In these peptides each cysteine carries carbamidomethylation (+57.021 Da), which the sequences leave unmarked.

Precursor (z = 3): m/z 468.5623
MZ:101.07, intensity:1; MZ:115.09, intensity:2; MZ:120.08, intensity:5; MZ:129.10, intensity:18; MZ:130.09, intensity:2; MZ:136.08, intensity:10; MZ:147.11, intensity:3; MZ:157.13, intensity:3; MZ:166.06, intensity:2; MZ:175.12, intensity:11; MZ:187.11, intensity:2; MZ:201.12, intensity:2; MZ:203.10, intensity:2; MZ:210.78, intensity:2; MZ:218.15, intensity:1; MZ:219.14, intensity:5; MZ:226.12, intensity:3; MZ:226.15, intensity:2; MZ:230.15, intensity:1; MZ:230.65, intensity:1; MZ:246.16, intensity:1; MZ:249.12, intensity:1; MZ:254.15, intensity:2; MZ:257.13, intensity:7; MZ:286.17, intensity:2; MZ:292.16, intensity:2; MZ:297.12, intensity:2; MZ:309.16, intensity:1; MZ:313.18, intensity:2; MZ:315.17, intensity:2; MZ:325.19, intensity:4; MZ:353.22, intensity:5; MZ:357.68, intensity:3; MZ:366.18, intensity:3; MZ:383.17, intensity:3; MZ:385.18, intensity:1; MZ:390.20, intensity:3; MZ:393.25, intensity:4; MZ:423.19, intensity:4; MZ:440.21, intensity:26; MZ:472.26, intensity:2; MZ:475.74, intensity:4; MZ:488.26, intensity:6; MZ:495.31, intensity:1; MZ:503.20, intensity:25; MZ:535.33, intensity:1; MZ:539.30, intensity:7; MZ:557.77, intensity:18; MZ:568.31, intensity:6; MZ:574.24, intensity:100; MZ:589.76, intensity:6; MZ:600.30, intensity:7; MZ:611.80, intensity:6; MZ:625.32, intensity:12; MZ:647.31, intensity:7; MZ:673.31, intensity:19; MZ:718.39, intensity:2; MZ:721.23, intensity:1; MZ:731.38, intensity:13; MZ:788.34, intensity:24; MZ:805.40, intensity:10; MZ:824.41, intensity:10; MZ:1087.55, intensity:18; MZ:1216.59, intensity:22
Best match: YKPVQDVAD[-18.0106]ACR, strong, 85%
Mods: dehydration on D9
Elemental formula: C60H94N18O19S
Mass error: -0.9 ppm
Bond coverage: 6 of 11
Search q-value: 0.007
Measured neutral mass: 1402.665 Da
Stretches of unproven order: Y1-K2, P3-Q5, D9-C11
Fragment assignments:
101.07	immonium Q
136.08	immonium Y
175.12	y1
226.15	int(KP)
292.16	b2
325.19	int(PVQ)
357.68	b6-NH3²⁺
440.21	int(PVQD)
503.20	y4
574.24	y5
611.80	y11-H2O²⁺
673.31	y6
731.38	b6
788.34	y7

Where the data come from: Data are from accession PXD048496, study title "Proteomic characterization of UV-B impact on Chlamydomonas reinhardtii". Taxon: Chlamydomonas reinhardtii. Digestion of the proteins employed trypsin. Note that the instrument was Q Exactive HF.